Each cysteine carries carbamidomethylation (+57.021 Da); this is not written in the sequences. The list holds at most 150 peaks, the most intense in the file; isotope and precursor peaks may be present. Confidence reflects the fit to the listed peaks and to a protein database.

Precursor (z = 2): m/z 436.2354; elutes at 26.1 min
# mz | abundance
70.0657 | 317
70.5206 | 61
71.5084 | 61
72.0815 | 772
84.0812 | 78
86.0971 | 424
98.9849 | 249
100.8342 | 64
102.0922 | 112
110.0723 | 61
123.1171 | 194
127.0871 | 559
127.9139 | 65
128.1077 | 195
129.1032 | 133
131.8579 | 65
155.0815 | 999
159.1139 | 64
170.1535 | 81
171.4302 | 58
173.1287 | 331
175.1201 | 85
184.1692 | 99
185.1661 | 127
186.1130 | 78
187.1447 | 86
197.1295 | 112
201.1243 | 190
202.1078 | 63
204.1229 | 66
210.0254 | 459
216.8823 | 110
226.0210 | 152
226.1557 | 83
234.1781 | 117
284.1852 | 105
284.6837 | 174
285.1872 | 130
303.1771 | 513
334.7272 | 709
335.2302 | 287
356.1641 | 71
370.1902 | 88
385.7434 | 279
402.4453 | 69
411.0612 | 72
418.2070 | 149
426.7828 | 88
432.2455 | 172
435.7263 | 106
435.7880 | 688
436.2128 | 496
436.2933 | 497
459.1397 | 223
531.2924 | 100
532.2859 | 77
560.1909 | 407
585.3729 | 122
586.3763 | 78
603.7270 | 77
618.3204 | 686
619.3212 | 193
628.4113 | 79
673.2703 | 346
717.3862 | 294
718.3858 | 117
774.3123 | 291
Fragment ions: 175.1201 is y_1, 303.1771 is y_2, 418.2070 is y_3, 531.2924 is y_4, 618.3204 is y_5, 717.3862 is y_6, 155.0815 is b_2, 127.0871 is a_2, 226.1557 is a_3, 173.1287 is internal-SL-CO, 197.1295 is internal-PV, 201.1243 is internal-SL, 70.0657 is immonium P, 72.0815 is immonium V, 86.0971 is immonium L/I, 619.3212 is y_5+i, 718.3858 is y_6+i
Shortlist:
1. GPVSLDQR: almost certain
Calculated monoisotopic mass: 870.4559 Da | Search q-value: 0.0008 | From protein: Ubiquitin-like modifier-activating enzyme ATG7 (Atg7, Q9D906) | Protein's organism: Mus musculus | Neutral mass: 870.456 Da

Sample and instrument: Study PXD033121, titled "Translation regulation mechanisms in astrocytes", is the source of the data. The material is from Mus musculus. The sample was digested using trypsin. Note that the data were acquired on Q Exactive HF with HCD fragmentation.